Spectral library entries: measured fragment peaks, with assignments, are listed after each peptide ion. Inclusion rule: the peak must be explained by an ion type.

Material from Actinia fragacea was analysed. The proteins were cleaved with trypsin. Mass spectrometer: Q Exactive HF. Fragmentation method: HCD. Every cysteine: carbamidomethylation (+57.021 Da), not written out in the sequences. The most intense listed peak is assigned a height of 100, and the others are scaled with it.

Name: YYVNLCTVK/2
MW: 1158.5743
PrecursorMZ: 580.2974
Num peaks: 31
129.103 15 y(1)-H2O
130.087 9 y(1)-NH3
133.043 2 immonium C(cam)
136.076 100 immonium Y
147.113 16 y(1)
173.129 3 internal TV-CO
186.124 1 internal VN-CO
200.140 2 internal NL-CO
201.124 2 internal TV
214.119 3 internal VN
228.134 2 internal NL
235.144 4 internal YV-CO
246.181 6 y(2)
263.140 1 internal YV
299.139 59 a(2)
327.134 16 b(2)
327.203 3 internal VNL
347.229 5 y(3)
377.181 2 internal YVN
388.164 1 internal NLC
398.204 1 a(3)
489.213 1 internal NLCT
490.269 1 internal YVNL
507.260 10 y(4)
620.344 6 y(5)
717.362 2 y(6)-NH3
734.386 18 y(6)
815.447 1 y(7)-H2O
816.424 1 y(7)-NH3
833.455 30 y(7)
996.518 7 y(8)
Certainty: confident